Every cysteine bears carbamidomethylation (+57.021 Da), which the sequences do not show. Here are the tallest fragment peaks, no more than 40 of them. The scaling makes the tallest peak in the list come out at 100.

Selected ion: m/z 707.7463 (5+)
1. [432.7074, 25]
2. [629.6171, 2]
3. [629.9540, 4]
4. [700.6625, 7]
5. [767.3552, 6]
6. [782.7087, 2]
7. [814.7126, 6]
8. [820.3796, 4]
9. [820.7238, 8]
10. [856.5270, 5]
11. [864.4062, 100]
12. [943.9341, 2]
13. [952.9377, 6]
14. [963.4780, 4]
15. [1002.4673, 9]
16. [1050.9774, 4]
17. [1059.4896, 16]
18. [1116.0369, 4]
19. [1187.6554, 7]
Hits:
  ETLEYHHDKHHNTYVVNLNNLVPGTEFEGK	high
Theoretical neutral mass: 3533.6964 Da | Error: -0.4 ppm | Intensity explained: 82% | Backbone bonds with an ion: 8 of 29 | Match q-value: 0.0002 | Source protein: Superoxide dismutase [Fe] (sodB, Q88PD5) | Species: Pseudomonas putida | Precursor neutral mass: 3533.695 Da | Residues whose order the peaks leave open: E1-V15, G24-K30
Explained peaks:
432.7074 → y8²⁺
767.3552 → y7
820.3796 → b20³⁺
864.4062 → y8
943.9341 → b15-H2O²⁺
952.9377 → b15²⁺
963.4780 → y9
1002.4673 → b16²⁺
1050.9774 → b17-NH3²⁺
1059.4896 → b17²⁺
1116.0369 → b18²⁺

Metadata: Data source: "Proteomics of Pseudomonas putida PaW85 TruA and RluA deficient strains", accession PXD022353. Sampled organism(s): Pseudomonas putida KT2440. Experimental condition: strain: PaW85 (KT2440 isogenic); material: whole cells; genotype: rluA deletion; medium: M9 glucose + casamino acids; time: mid-log phase. The sample was digested using trypsin. Tandem mass spectra were obtained on LTQ Orbitrap XL.